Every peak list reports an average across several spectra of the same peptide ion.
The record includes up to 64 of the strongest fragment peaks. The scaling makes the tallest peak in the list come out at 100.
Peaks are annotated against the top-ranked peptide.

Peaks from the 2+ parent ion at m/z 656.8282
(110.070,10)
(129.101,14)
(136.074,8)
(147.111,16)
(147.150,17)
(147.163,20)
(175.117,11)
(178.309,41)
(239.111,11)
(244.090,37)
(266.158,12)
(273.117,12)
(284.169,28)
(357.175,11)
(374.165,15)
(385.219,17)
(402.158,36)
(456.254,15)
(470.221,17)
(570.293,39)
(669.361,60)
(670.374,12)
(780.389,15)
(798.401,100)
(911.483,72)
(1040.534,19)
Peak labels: 110.070: H immonium, 129.101: y1-H2O+, 147.111: y1+, 239.111: TH internal, 244.090: NE internal, 266.158: y2-H2O+, 273.117: b3+, 284.169: y2+, 357.175: NEL internal, 374.165: a4+, 385.219: y3+, 402.158: b4+, 456.254: y4+, 570.293: y5+, 669.361: y6+, 670.374: y6+ 13C, 780.389: y7-H2O+, 798.401: y7+, 911.483: y8+, 1040.534: y9+
Call: ASNELEVNATHK
Match probability: 0.99
Competing matches: none found
PTMs: none
Residues the ladder does not order: A1-N3

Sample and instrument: The origin of the sample is Escherichia coli. Peptide fragmentation: HCD.